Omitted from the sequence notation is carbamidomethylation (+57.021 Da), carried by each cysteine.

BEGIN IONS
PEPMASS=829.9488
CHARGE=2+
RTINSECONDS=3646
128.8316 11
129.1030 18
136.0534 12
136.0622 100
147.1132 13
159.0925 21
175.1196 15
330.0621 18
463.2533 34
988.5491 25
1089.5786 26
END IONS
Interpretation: LGVNWTGGNLLAGATSK - 0.90
Molecular formula: C73H119N21O23 | Calculated mass: 1657.8788 Da | Backbone bonds with an ion: 4 of 16 | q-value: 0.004 | Precursor neutral mass: 1657.883 Da | Residues the ladder does not order: L1-W5, G7-A12, G13-S16
Peak assignments: 129.10 (y1-H2O); 147.11 (y1); 159.09 (imm(W)); 463.25 (y5); 988.55 (y11); 1089.58 (y12)

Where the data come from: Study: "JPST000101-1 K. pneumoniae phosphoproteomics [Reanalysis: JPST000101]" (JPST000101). Species: Klebsiella pneumoniae. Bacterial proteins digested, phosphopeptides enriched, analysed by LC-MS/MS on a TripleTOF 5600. Experimental condition: extract: phosphopeptide enrichment. Digestion was done with trypsin. Measured on TripleTOF 5600.